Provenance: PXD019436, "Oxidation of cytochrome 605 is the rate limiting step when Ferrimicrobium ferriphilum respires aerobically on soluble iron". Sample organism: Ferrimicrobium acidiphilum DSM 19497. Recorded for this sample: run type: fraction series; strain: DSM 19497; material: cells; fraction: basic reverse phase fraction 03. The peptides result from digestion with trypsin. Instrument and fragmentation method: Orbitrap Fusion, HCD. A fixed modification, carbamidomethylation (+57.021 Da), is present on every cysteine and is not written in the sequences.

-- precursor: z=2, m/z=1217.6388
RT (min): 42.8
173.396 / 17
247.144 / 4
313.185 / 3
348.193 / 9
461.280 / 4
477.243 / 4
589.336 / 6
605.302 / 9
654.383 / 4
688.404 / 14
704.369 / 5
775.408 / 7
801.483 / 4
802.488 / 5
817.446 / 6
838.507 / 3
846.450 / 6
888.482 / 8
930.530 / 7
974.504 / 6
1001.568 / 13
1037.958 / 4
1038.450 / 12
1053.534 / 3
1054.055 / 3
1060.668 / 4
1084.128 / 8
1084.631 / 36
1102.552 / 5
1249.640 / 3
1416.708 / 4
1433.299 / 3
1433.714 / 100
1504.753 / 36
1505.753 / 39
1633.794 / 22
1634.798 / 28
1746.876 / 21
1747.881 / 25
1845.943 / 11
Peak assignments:
y4 477.243
y5 605.302
y6 704.369
y7 775.408
y8 846.450
y9 974.504
y10 1102.552
y11 1249.640
y13 1433.714
y14 1504.753
y15 1633.794
y16 1746.876
y17 1845.943
b3 348.193
b4 461.280
b5 589.336
b6 688.404
b7 801.483
b8 930.530
b9 1001.568
int ALQ 313.185
y14 13C 1505.753
y15 13C 1634.798
y16 13C 1747.881
Interpretation: LYALQVLEAPSFQQAAVQNSTR
Reliability: confident, 99%
Runners-up: none in contention
Elemental formula: C108H172N30O34
Monoisotopic mass: 2433.2652 Da
Cleavages seen: 15 of 21
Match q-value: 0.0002
Source protein: Penicillin-binding protein PbpB (pbpB1, A0A0D8FXR8)
Species: Ferrimicrobium acidiphilum
Precursor neutral mass: 2433.263 Da
Residues the ladder does not order: L1-A3, P10-S11, N19-R22